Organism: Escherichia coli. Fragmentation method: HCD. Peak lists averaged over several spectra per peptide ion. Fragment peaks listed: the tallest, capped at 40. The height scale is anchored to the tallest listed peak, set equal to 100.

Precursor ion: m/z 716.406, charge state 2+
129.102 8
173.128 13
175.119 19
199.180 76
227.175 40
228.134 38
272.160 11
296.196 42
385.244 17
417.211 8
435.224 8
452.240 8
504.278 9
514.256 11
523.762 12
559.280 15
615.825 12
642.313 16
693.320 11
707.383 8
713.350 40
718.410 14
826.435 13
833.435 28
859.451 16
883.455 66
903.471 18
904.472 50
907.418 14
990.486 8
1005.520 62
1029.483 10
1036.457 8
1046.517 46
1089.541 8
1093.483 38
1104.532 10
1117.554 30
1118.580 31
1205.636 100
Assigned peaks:
175.119,y1 +R
504.278,y4 +TVE
718.410,y6 +TL
833.435,y7 +D
904.472,y8 +A
1005.520,y9 +T
1205.636,y11 +SL
227.175,b2 +II
296.196,b3-H2O
199.180,a2
Candidates, best first:
  IISLTADTLTVER (confidence 99%)
Modified residues: none; Cleavages seen: 7 of 12; Order not shown by the fragments: S3-L4, T8-L9, T10-E12